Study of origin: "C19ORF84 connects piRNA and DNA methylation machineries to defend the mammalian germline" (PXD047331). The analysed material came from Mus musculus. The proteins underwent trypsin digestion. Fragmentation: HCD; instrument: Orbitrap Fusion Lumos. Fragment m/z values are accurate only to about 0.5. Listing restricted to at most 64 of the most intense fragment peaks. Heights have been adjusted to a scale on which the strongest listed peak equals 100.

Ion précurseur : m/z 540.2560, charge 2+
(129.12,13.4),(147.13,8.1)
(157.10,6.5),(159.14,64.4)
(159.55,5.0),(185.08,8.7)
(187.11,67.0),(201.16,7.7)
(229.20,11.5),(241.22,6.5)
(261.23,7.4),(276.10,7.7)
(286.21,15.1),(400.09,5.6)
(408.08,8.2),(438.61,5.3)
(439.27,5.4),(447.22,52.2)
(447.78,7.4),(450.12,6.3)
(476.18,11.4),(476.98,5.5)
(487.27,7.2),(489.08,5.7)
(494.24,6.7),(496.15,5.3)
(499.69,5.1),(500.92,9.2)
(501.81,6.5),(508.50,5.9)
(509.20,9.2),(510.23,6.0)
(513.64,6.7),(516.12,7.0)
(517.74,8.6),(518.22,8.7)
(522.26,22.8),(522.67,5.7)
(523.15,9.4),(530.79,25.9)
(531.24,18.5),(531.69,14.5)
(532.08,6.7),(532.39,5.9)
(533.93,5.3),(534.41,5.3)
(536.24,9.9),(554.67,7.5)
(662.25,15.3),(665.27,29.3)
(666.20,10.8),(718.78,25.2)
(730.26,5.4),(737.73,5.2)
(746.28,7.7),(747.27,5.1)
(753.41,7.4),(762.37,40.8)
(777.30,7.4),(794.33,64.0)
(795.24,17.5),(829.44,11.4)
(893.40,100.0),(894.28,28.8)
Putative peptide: SVVEEQM[+15.9949]NK
Posterior probability: 99%
Other contenders: -
PTMs: oxidation on M7 | Formula: C43H74N12O18S | Monoisotopic mass: 1078.4965 Da | Intensity explained: 56% | Bond coverage: 7 of 8 | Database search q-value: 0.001 | From protein: Cullin-7 (Cul7, Q8VE73) | Protein positions: 1128-1136
Peak identities:
y7: 893.40
b2: 187.11
a2: 159.14
y6: 794.33
y7^2+: 447.22
y5: 665.27
y7 isotope: 894.28
precursor-H2O^2+: 531.24
y6 isotope: 795.24
b3: 286.21
y1-H2O: 129.12
y5 isotope: 666.20
y4: 536.24
y4-H2O: 518.22
y3: 408.08
y1: 147.13
y2: 261.23
y6-NH3: 777.30